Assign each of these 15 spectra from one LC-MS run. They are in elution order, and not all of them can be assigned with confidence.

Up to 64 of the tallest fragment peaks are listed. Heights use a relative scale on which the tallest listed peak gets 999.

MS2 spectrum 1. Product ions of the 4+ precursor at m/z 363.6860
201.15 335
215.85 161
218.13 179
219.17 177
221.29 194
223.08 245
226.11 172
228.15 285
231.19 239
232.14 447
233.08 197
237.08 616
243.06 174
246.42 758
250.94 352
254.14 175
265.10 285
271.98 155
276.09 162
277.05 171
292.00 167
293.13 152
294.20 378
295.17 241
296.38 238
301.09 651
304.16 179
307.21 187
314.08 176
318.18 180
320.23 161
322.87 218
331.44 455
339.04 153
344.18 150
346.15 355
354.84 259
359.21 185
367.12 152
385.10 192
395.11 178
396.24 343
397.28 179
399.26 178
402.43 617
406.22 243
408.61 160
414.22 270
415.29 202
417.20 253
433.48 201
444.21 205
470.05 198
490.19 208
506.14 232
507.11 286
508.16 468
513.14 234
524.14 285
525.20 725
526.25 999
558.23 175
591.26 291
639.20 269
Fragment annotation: 232.14 y2, 331.44 y3, 444.21 y4, 591.26 y5, 243.06 b2, 406.22 b3
Best candidate: KNYGC(cam)THFIVGR
How sure: 0.99
Alternative assignments: none
Backbone bonds with an ion: 6 of 11

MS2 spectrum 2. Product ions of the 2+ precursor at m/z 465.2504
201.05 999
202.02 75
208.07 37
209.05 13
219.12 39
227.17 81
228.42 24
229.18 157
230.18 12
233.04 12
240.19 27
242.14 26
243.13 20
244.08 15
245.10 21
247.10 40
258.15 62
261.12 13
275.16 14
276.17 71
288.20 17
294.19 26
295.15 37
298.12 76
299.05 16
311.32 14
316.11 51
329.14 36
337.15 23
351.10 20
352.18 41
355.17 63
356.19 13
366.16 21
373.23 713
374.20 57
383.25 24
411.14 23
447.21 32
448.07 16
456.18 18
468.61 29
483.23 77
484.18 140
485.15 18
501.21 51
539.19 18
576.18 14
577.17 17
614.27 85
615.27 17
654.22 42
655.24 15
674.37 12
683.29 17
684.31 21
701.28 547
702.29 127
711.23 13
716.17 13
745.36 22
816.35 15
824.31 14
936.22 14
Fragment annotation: 276.17 y2, 373.23 y3, 501.21 y4, 614.27 y5, 701.28 y6, 229.18 b2, 316.11 b3, 654.22 b6, 258.15 y2-H2O, 355.17 y3-H2O, 483.23 y4-H2O, 484.18 y4-NH3, 684.31 y6-NH3, 298.12 b3-H2O, 411.14 b4-H2O, 201.05 a2, 374.20 y3 isotope, 485.15 y4-NH3 isotope, 615.27 y5 isotope, 655.24 b6 isotope, 702.29 y6 isotope
Best candidate: DLSLQPEK
How sure: 0.99
Alternative assignments: none
Backbone bonds with an ion: 5 of 7
Protein match: Putative esterase YitV (yitV, P70948)
Organism: Bacillus subtilis

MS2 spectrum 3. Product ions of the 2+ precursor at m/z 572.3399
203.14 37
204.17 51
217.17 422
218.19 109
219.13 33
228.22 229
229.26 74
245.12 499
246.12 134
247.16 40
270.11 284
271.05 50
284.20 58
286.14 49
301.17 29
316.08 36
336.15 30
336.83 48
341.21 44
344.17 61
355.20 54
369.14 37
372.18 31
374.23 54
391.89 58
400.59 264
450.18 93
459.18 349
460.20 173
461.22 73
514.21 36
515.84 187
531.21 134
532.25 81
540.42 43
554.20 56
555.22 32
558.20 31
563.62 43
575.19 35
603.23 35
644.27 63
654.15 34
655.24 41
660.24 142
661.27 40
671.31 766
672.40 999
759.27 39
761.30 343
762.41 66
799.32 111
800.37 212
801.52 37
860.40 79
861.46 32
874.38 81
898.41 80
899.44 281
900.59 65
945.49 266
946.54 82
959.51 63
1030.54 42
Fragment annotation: 204.17 y2, 374.23 y4, 461.22 y5, 532.25 y6, 603.23 y7, 660.24 y8, 761.30 y9, 874.38 y10, 945.49 y11, 270.11 b3, 514.21 y6-H2O, 355.20 a4, 661.27 y8 isotope, 762.41 y9 isotope, 946.54 y11 isotope
Best candidate: VVAITGAASGLGK
How sure: 0.90
Alternative assignments: none
Backbone bonds with an ion: 9 of 12
Protein match: Glucose 1-dehydrogenase (gdh, P12310)
Organism: Bacillus subtilis

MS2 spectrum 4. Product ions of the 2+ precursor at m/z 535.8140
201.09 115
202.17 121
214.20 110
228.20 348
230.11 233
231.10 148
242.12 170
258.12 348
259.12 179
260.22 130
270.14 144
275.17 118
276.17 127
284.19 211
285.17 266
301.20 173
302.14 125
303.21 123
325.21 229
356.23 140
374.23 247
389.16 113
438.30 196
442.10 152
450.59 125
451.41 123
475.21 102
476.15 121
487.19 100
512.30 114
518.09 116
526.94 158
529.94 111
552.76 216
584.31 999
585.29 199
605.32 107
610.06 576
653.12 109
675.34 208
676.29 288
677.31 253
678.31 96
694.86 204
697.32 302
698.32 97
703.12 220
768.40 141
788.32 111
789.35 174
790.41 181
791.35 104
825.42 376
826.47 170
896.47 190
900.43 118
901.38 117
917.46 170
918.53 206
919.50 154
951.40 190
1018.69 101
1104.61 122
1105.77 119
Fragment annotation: 374.23 y3, 584.31 y5, 768.40 y7, 825.42 y8, 896.47 y9, 242.12 y2-H2O, 275.17 a4, 487.19 b6 or y4, 697.32 y6 or b8, 526.94 parent-H2O++, 585.29 y5 isotope, 826.47 y8 isotope
Best candidate: SSAGALPLNIK
How sure: 0.99
Alternative assignments: none
Backbone bonds with an ion: 5 of 10
Protein match: L-cystine uptake protein TcyP (tcyP, P54596)
Organism: Bacillus subtilis

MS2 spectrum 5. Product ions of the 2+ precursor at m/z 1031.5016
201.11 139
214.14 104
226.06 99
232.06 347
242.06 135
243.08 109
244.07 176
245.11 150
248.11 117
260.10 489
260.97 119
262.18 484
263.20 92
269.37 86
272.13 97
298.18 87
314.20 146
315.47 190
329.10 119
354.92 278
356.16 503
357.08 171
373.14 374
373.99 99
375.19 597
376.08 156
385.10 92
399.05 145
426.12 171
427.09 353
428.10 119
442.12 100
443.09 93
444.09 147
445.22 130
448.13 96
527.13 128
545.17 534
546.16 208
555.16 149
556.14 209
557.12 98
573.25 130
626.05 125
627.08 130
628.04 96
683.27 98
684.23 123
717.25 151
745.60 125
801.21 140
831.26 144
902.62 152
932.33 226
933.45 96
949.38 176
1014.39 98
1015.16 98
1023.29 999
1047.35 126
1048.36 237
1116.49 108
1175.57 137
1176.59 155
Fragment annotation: 262.18 y2, 375.19 y3, 545.17 y5, 717.25 y7, 831.26 y8, 932.33 y9, 1047.35 y10, 1175.57 y11, 745.60 y14++, 260.10 b2, 373.14 b3, 444.09 b4, 573.25 b5, 244.07 y2-H2O, 242.06 b2-H2O, 356.16 b3-NH3, 426.12 b4-H2O, 427.09 b4-NH3, 555.16 b5-H2O, 556.14 b5-NH3, 683.27 b7-H2O, 684.23 b7-NH3, 232.06 a2, 1023.29 parent-NH3++, 357.08 b3-NH3 isotope, 373.99 b3 isotope, 376.08 y3 isotope, 428.10 b4-NH3 isotope, 546.16 y5 isotope, 557.12 b5-NH3 isotope, 933.45 y9 isotope
Best candidate: QMLAEAGWKDTNGDGILDK
How sure: 0.99
Alternative assignments: none
Backbone bonds with an ion: 12 of 18
Protein match: Oligopeptide-binding protein AppA (appA, P42061)
Organism: Bacillus subtilis

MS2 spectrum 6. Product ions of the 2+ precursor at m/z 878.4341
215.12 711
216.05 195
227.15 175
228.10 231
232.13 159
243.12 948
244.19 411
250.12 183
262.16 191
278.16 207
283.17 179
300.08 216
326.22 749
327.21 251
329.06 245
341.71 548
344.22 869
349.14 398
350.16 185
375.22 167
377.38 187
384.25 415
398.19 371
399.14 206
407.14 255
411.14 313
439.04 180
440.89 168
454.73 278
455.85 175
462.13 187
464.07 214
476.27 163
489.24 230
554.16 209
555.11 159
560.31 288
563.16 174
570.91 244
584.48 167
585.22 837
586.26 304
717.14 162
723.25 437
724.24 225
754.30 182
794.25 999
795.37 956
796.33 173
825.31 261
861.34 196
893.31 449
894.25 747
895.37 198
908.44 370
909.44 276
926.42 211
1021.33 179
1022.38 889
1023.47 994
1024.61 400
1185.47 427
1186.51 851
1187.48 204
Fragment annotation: 262.16 y2, 349.14 y3, 462.13 y4, 563.16 y5, 723.25 y6, 794.25 y7, 893.31 y8, 1022.38 y9, 1185.47 y10, 243.12 b2, 344.22 b3, 554.16 b5-NH3, 215.12 a2, 724.24 y6 isotope
Best candidate: LETINYEVAC(cam)TISSR
How sure: 0.99
Alternative assignments: none
Backbone bonds with an ion: 11 of 14
Protein match: Alanine racemase 1 (alr1, P10725)
Organism: Bacillus subtilis

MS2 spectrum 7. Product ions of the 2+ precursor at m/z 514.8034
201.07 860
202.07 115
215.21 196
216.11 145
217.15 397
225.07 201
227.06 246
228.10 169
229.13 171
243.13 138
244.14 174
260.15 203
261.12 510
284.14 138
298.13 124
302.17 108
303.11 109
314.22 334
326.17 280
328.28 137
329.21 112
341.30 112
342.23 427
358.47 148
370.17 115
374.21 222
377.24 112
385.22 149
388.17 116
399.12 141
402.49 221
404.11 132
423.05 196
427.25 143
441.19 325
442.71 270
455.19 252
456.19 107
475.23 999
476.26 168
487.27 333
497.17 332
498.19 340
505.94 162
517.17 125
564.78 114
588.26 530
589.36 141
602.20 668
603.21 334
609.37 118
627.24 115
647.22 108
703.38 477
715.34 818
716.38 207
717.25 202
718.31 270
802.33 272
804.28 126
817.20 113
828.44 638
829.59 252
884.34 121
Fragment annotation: 261.12 y2, 374.21 y3, 487.27 y4, 602.20 y5, 715.34 y6, 828.44 y7, 201.07 b2, 314.22 b3, 427.25 b4, 243.13 y2-H2O, 244.14 y2-NH3 or y4++, 505.94 parent-H2O++, 603.21 y5 isotope, 716.38 y6 isotope, 829.59 y7 isotope
Best candidate: AEIIDLINK
How sure: 0.50
Alternative assignments: AEILDIINK (0.50)
The I/L forms fit the peaks equally well.

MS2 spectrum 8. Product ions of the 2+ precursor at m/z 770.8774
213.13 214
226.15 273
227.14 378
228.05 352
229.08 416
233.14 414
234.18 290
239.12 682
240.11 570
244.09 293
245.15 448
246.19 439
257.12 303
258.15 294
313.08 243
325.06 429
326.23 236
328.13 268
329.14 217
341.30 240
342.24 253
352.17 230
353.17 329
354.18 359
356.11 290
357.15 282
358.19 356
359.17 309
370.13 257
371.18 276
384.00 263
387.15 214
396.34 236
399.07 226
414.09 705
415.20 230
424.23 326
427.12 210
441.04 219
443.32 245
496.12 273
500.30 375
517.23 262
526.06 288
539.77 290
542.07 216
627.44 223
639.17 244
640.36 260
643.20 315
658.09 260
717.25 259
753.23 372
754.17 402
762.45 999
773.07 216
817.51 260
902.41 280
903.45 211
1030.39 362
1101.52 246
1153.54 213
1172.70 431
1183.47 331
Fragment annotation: 246.19 y2, 902.41 y8, 239.12 b2, 354.18 b3, 639.17 b6, 754.17 b7, 341.30 y3-H2O, 342.24 y3-NH3
Best candidate: HTDDVADALDELVK
How sure: 0.90
Alternative assignments: none
Backbone bonds with an ion: 5 of 13
Protein match: Uncharacterized protein YqxI (yqxI, P24812)
Organism: Bacillus subtilis

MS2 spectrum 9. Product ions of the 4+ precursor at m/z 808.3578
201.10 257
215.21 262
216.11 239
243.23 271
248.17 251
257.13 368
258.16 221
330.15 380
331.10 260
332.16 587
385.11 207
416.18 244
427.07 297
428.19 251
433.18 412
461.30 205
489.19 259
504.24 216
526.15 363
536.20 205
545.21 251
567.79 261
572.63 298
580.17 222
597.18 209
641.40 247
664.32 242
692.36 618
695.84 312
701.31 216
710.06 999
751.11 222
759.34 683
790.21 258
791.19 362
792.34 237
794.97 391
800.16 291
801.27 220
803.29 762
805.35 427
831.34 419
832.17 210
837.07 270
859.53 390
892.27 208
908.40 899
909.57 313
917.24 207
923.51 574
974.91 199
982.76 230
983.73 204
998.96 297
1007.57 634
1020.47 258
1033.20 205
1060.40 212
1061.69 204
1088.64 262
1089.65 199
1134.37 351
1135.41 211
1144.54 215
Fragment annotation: 427.07 y3, 526.15 y4, 332.16 y5++, 831.34 y7, 416.18 y7++, 597.18 y10++, 982.76 y16++, 248.17 b2, 489.19 b4, 751.11 b6, 790.21 b7-H2O, 803.29 b14-H2O++, 832.17 y7 isotope
Best candidate: SC(cam)QLMMGITMLDQNNNWNTM(ox)PAHVHDR
How sure: 0.30
Alternative assignments: SC(cam)QLMMGITM(ox)LDQNNNWNTMPAHVHDR (0.25); SC(cam)QLM(ox)MGITMLDQNNNWNTMPAHVHDR (0.15); SC(cam)QLMM(ox)GITMLDQNNNWNTMPAHVHDR (0.15)
These differ only in where the modification sits.
Protein match: 4-deoxy-L-threo-5-hexosulose-uronate ketol-isomerase (kduI, P50843)
Organism: Bacillus subtilis

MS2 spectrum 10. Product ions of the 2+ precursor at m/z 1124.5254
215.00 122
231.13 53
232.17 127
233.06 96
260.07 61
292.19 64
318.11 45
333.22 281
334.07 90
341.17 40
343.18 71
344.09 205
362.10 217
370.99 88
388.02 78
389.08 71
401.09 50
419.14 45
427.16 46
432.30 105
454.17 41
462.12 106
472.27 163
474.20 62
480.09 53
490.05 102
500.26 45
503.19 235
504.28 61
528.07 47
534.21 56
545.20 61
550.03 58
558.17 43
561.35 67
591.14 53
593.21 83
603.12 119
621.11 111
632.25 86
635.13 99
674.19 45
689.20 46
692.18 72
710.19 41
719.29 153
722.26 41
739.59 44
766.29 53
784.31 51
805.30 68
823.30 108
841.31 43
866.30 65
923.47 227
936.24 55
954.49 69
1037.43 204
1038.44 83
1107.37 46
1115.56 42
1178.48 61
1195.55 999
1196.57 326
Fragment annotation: 232.17 y2, 333.22 y3, 432.30 y4, 503.19 y5, 632.25 y6, 719.29 y7, 866.30 y8, 923.47 y9, 1037.43 y10, 1195.55 y12, 362.10 b3, 550.03 b5, 621.11 b6, 784.31 b7, 841.31 b8, 954.49 b9, 1178.48 y12-NH3, 344.09 b3-H2O, 603.12 b6-H2O, 766.29 b7-H2O, 823.30 b8-H2O, 936.24 b9-H2O, 593.21 a6, 215.00 b2-H2O or y2-NH3, 1115.56 parent-H2O++, 504.28 y5 isotope, 1038.44 y10 isotope, 1196.57 y12 isotope
Best candidate: MTEMGAYGLVASNGFSEAVTGR
How sure: 0.99
Alternative assignments: none
Backbone bonds with an ion: 16 of 21
Protein match: Toxin YwqJ (ywqJ, P96722)
Organism: Bacillus subtilis

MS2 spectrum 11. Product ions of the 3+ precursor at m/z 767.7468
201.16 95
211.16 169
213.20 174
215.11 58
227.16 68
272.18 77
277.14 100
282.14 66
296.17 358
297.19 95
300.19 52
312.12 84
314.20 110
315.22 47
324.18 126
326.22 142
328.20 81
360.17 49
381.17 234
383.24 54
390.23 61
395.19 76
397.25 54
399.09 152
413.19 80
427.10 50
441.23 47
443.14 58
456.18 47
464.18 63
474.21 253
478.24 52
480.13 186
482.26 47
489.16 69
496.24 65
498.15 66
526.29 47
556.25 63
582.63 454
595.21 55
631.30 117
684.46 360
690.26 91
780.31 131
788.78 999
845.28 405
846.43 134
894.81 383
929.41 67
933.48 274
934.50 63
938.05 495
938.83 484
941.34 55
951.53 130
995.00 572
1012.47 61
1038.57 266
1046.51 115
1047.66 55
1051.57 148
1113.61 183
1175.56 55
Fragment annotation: 631.30 y5, 582.63 y10++, 788.78 y14++, 845.28 y15++, 894.81 y16++, 938.05 y17++, 995.00 y18++, 201.16 b2, 314.20 b3, 296.17 b3-H2O, 496.24 b5-H2O
Best candidate: VTIISVIPSIDTGVC(cam)DAQTRR
How sure: 0.90
Alternative assignments: none
Backbone bonds with an ion: 8 of 20
Protein match: Thiol peroxidase (tpx, P80864)
Organism: Bacillus subtilis

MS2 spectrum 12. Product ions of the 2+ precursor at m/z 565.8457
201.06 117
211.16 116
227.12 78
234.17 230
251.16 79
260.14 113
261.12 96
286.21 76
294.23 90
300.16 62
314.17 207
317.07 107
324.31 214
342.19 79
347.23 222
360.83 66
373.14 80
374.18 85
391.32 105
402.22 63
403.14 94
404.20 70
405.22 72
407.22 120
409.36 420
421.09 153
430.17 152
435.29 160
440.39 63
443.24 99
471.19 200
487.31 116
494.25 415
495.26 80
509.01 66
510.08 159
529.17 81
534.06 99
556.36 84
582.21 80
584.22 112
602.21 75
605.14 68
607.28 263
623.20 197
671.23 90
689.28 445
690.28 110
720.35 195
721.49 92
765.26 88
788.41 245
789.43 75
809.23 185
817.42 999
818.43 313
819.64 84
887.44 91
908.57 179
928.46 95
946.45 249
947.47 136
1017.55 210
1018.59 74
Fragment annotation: 234.17 y2, 347.23 y3, 494.25 y4, 607.28 y5, 720.35 y6, 360.83 y6++, 817.42 y7, 409.36 y7++, 946.45 y8, 1017.55 y9, 314.17 b3, 928.46 y8-H2O, 286.21 a3, 495.26 y4 isotope, 721.49 y6 isotope, 818.43 y7 isotope, 947.47 y8 isotope, 1018.59 y9 isotope
Best candidate: LAEPLLFLSK
How sure: 0.99
Alternative assignments: none
Backbone bonds with an ion: 8 of 9
Protein match: ATP-dependent helicase/nuclease subunit A (addA, P23478)
Organism: Bacillus subtilis

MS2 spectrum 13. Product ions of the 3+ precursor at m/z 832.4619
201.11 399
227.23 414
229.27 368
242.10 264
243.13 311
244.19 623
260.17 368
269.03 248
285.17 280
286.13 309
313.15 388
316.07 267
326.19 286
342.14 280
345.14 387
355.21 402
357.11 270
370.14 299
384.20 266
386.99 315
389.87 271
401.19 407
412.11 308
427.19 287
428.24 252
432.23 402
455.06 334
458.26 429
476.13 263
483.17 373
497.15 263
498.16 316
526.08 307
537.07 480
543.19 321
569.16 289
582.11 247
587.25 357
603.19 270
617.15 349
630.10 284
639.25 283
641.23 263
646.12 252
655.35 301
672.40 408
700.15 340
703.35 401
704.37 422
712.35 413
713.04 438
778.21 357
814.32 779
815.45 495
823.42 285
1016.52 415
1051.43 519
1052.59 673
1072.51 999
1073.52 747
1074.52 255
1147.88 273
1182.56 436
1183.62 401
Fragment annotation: 260.17 y2, 672.40 y6, 1072.51 y10, 286.13 b2, 498.16 b4, 823.42 b7, 1051.43 b9, 1182.56 b10, 712.35 b12++, 242.10 y2-H2O, 269.03 b2-NH3, 355.21 a3 or y3-H2O, 1073.52 y10 isotope
Best candidate: ERPDLVLLDMKIPGMDGIEILK
How sure: 0.90
Alternative assignments: none
Backbone bonds with an ion: 8 of 21
Protein match: Sporulation initiation phosphotransferase F (spo0F, P06628)
Organism: Bacillus subtilis

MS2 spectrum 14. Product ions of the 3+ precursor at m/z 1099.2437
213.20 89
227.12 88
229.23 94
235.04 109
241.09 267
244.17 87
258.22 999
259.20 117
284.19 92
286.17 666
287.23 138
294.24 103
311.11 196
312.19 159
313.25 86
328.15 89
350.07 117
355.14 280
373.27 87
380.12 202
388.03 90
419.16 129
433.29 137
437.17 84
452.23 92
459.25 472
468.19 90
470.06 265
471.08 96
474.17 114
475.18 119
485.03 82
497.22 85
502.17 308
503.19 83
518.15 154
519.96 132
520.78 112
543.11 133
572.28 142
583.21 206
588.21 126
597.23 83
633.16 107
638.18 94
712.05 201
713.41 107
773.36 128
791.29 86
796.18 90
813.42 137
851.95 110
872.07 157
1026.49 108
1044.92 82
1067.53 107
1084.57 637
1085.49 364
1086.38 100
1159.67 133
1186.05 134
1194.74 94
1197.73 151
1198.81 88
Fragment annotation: 294.24 y2, 773.36 y6, 1084.57 y9, 1197.73 y10, 851.95 y14++, 872.07 y22+++, 286.17 b2, 433.29 b3, 258.22 a2, 502.17 b4-H2O or y4-H2O, 1085.49 y9 isotope, 1198.81 y10 isotope
Best candidate: WVFSYPEQDIETVNYLNIPVDRPILFK
How sure: 0.90
Alternative assignments: none
Backbone bonds with an ion: 8 of 26
Protein match: Quinol oxidase subunit 2 (qoxA, P34957)
Organism: Bacillus subtilis

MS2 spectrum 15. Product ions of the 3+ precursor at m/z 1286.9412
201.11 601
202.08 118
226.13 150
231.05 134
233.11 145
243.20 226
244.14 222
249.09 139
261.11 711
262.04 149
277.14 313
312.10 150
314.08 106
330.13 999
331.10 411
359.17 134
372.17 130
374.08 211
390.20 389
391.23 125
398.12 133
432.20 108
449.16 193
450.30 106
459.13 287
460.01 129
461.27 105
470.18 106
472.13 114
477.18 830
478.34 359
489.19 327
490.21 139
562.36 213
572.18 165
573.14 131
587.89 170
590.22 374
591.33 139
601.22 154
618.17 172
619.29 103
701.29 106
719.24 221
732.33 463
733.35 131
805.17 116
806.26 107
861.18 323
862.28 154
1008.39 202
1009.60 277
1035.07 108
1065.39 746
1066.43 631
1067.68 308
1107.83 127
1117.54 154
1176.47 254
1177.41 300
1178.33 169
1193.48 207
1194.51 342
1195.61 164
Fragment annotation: 261.11 y2, 374.08 y3, 489.19 y4, 618.17 y5, 732.33 y6, 861.18 y7, 1008.39 y8, 1065.39 y9, 1193.48 y10, 1177.41 y30+++, 201.11 b2, 330.13 b3, 477.18 b4, 590.22 b5, 719.24 b6, 472.13 y4-NH3, 601.22 y5-NH3, 1176.47 y10-NH3, 312.10 b3-H2O, 459.13 b4-H2O, 572.18 b5-H2O, 701.29 b6-H2O, 449.16 a4, 478.34 b4 isotope, 490.21 y4 isotope, 591.33 b5 isotope, 733.35 y6 isotope, 862.28 y7 isotope, 1066.43 y9 isotope
Best candidate: SLEFIEQTEGNWHSIANQFYSLAQGFENEDINK
How sure: 0.90
Alternative assignments: none
Backbone bonds with an ion: 14 of 32
Protein match: SPbeta prophage-derived pesticidal crystal protein-like YokG (yokG, O32000)
Organism: Bacillus subtilis

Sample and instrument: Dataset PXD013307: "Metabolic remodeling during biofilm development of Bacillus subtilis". The sample was obtained from Bacillus subtilis subsp. subtilis NCIB 3610 = ATCC 6051 = DSM 10. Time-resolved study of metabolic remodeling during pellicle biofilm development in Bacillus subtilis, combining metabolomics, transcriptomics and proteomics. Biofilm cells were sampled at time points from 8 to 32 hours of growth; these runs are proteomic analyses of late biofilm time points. Sample details: strain: NCIB 3610; material: pellicle biofilm cells; time: 28 h. Proteins were cut into peptides with trypsin. Spectra were acquired by HCD fragmentation. Expect fragment mass errors of up to 0.5 m/z.